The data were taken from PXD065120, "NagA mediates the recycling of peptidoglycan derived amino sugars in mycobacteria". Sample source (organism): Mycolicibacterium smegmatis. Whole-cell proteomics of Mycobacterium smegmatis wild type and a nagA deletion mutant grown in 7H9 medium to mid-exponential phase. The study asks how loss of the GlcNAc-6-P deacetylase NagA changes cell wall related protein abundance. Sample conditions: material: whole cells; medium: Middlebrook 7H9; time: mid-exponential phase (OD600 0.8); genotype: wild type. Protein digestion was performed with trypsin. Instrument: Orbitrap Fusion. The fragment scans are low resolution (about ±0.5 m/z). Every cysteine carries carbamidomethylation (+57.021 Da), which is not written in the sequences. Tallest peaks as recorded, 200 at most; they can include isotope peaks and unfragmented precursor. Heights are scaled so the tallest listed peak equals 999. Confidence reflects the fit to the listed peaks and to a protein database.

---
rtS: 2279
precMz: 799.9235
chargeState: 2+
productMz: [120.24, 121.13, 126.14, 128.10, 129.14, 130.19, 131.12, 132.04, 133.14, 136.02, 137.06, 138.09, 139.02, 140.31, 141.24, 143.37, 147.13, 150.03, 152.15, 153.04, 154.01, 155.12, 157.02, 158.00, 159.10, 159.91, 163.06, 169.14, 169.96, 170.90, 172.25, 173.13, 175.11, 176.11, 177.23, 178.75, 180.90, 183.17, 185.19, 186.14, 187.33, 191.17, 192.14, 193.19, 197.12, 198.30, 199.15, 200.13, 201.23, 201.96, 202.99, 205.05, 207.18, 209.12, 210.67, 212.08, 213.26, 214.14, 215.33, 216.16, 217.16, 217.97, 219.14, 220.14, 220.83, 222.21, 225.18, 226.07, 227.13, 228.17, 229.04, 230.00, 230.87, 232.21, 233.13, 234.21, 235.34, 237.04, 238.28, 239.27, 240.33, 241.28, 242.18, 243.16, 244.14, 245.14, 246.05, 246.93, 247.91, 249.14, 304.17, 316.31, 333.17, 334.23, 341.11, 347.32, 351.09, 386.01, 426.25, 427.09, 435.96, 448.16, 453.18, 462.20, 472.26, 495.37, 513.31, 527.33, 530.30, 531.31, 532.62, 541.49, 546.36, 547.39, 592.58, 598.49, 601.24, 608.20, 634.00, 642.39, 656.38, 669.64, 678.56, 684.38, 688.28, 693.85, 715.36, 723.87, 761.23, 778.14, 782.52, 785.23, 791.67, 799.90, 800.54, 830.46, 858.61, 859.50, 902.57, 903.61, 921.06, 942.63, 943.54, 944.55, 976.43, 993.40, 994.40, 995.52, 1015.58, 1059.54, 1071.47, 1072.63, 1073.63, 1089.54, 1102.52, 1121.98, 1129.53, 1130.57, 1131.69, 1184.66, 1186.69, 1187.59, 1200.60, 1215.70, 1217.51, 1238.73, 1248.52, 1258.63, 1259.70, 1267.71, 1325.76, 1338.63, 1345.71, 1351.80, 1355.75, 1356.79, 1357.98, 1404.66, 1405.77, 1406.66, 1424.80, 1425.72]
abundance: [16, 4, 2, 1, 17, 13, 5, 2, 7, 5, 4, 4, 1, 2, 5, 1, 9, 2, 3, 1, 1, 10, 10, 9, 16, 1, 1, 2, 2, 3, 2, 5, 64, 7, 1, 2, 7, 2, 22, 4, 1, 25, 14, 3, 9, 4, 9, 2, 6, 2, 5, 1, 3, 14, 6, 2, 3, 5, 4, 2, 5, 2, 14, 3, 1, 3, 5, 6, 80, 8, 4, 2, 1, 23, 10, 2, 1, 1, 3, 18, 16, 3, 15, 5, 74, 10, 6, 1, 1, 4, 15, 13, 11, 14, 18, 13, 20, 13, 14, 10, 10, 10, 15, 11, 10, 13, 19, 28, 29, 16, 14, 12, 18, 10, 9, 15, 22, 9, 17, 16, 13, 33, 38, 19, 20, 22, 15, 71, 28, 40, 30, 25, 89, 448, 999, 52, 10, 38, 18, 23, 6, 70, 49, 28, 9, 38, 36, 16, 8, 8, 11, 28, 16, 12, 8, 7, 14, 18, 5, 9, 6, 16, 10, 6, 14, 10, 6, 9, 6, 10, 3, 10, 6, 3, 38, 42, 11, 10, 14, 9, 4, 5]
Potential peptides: {"SRPGEGILTFAHTGR": "99%"}
Modified residues: none | Theoretical neutral mass: 1597.8325 Da | Intensity explained: 14% | Bond coverage: 9 of 14 | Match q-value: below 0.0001
Peak annotations:
175.11	y1+
232.21	y2+
333.17	y3+
688.28	y6+
902.57	y8+
1015.58	y9+
1072.63	y10+
1258.63	y12+
1355.75	y13+
678.56	y13++
244.14	b2+
341.11	b3+
527.33	b5+
1424.80	b14+
214.14	y2-H2O+
1184.66	y11-NH3+
226.07	b2-H2O+
227.13	b2-NH3+
1238.73	a12+
120.24	F immonium
1073.63	y10+ iso1
1259.70	y12+ iso1